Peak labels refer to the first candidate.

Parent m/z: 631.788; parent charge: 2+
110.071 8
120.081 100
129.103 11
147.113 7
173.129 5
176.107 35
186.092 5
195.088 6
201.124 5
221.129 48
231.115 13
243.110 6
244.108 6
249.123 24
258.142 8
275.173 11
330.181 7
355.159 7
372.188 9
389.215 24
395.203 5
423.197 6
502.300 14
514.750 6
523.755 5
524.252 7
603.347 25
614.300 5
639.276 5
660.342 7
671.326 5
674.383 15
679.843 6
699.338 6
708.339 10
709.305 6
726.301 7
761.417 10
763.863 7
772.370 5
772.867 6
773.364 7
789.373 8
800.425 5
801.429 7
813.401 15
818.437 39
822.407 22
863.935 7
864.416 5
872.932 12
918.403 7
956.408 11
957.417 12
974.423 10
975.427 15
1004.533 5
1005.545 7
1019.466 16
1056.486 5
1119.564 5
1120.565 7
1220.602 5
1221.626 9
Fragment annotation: y6 (789.373), y8 +TE (1019.466), b2 +GW (244.108)
Proposed peptide: GWTEEEVEQR
ID confidence: 0.80
Alternative assignments: other - 0.20
Precursor neutral mass: 1261.561 Da

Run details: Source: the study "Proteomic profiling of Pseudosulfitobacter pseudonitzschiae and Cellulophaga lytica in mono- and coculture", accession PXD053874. The study covers Cellulophaga lytica and Pseudosulfitobacter pseudonitzschiae. Recorded for this sample: material: cells from agar colonies; medium: RMAR agar (1.2% agar). Protease for the digest: trypsin. MS/MS on Orbitrap Exploris 480, fragmentation by HCD.